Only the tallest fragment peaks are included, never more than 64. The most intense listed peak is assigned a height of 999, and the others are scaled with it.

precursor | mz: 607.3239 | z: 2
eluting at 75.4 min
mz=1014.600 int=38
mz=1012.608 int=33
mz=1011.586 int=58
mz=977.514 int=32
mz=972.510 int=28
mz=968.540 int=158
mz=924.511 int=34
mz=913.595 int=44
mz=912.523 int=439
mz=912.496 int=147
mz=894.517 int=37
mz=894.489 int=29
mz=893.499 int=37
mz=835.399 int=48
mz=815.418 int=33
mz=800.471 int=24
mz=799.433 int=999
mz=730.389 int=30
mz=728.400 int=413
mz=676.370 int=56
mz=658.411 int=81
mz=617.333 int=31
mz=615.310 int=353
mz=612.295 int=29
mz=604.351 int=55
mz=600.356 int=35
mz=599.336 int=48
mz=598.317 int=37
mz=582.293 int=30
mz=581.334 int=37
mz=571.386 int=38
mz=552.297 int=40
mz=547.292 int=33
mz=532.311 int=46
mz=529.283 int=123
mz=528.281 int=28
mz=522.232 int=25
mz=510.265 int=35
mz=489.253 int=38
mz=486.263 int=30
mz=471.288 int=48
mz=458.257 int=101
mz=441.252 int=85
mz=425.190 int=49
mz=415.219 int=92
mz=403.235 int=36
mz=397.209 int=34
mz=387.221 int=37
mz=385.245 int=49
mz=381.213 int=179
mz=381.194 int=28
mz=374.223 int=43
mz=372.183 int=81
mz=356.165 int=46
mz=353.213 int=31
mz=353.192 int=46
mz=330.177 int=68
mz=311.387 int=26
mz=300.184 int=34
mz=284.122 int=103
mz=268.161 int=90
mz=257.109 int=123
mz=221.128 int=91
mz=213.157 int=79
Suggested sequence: N[+0.9840]SVLALSFAYK, very strong
Modified residues: deamidation on N1
Elemental formula: C57H88N12O17
Calculated monoisotopic mass: 1212.6390 Da
Explained intensity: 55%
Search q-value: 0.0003
From protein: Outer membrane protein beta-barrel domain-containing protein (Fjoh_0125, A5FNR0)
Residues whose order the peaks leave open: N1-S2, A9-K11
Annotation: 381.213 y3+, 528.281 y4+, 615.310 y5+, 728.400 y6+, 799.433 y7+, 912.523 y8+, 1011.586 y9+, 415.219 b4+, 486.263 b5+, 599.336 b6+, 894.517 y8-H2O+, 284.122 b3-H2O+, 397.209 b4-H2O+, 581.334 b6-H2O+, 815.418 b8-H2O+, 387.221 a4+, 598.317 prec-H2O++, 385.245 LALS internal

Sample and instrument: The sample originates from Flavobacterium johnsoniae. The sample: medium: CYE medium. The digesting enzyme was trypsin. Which instrument? timsTOF Pro.